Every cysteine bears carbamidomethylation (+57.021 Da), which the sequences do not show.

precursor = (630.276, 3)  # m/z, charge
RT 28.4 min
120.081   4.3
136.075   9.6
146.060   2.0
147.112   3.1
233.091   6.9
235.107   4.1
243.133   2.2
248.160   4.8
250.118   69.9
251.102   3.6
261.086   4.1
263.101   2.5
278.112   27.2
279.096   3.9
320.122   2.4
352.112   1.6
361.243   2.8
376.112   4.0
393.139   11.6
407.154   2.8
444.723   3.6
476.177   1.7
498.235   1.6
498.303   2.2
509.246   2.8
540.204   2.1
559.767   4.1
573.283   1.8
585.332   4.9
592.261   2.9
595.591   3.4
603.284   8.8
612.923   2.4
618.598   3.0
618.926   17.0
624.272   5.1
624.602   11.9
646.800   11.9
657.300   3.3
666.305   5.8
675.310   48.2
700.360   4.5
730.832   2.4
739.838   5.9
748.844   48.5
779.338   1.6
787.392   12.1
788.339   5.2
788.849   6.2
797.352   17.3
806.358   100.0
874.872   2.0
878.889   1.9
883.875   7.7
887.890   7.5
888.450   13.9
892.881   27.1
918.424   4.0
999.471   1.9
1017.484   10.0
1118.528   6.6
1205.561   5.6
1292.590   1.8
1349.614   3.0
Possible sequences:
* NYDFGSSTETSDSHLTK, probability 0.99
Modifications: none | Molecular formula: C79H117N21O33 | Theoretical neutral mass: 1887.8123 Da | Backbone bonds with an ion: 16 of 16 | Residues the ladder does not order: none
Marked peaks: y15^2 = 806.358 | a2 = 250.118 | y14^2 = 748.844 | y13^2 = 675.310 | b2 = 278.112 | y15-18^2 = 797.352 | y7 = 787.392 | parent-17^3 = 624.602 | y12^2 = 646.800 | b3 = 393.139 | y9 = 1017.484 | immonium Y = 136.075 | y11^2 = 603.284 | y16^2 = 887.890 | y10 = 1118.528 | y14-18^2 = 739.838 | y13-18^2 = 666.305 | y11 = 1205.561 | parent-18^3 = 624.272 | y5 = 585.332 | y2 = 248.160 | y6 = 700.360 | immonium F = 120.081 | b2-17 = 261.086 | y10^2 = 559.767 | internal-DF-28 = 235.107 | b3-17 = 376.112 | internal-YD = 279.096 | y8^2 = 444.723 | internal-YD-28 = 251.102 | y1 = 147.112 | y13 = 1349.614 | y16^3 = 592.261 | internal-DFGS = 407.154 | y3 = 361.243 | y9^2 = 509.246 | internal-DF = 263.101 | internal-DFG = 320.122 | y4 = 498.303 | b4 = 540.204 | y16-18^2 = 878.889 | y9-18 = 999.471 | y12 = 1292.590

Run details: Sample conditions: run type: standard. How were the ions fragmented? By HCD. The sample consists of synthetic peptides.